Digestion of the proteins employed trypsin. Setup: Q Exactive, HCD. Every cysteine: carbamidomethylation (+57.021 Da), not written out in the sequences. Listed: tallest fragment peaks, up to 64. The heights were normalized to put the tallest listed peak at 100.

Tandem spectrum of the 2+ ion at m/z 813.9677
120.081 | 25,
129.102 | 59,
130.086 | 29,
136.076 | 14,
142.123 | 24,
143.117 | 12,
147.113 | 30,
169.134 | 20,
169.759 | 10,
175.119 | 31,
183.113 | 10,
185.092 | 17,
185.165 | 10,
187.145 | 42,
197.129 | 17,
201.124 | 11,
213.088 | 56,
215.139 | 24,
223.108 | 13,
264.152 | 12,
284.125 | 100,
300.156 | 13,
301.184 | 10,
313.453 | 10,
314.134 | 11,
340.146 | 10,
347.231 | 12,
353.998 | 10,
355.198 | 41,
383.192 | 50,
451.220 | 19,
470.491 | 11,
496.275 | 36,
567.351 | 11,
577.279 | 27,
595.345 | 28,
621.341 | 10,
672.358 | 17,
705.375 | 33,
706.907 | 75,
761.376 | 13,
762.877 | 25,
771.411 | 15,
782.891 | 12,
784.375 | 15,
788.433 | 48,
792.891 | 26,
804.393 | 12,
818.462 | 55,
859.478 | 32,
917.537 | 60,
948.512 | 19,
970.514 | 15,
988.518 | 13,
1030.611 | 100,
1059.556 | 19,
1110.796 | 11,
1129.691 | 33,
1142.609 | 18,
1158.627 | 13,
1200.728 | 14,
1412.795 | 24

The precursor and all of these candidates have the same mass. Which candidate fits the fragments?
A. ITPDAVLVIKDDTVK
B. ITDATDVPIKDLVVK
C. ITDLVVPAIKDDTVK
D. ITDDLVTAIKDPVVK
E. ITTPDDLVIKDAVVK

The answer is A. b and y ions matched: 12 for A, 4 for B, 8 for C, 4 for D and 4 for E.

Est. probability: 0.99
Fragment assignments:
| m/z | ion |
|---|---|
| 147.11 | y1 |
| 347.23 | y3 |
| 577.28 | y5 |
| 705.38 | y6 |
| 818.46 | y7 |
| 917.54 | y8 |
| 1030.61 | y9 |
| 1129.69 | y10 |
| 1200.73 | y11 |
| 1412.80 | y13 |
| 706.91 | y13^2 |
| 215.14 | b2 |
| 129.10 | y1-18 |
| 130.09 | y1-17 |
| 197.13 | b2-18 |
| 187.15 | a2 |
| 284.13 | internal PDA |
| 314.13 | internal TPD |
| 383.19 | internal PDAV |
| 496.28 | internal PDAVL |
| 595.35 | internal PDAVLV |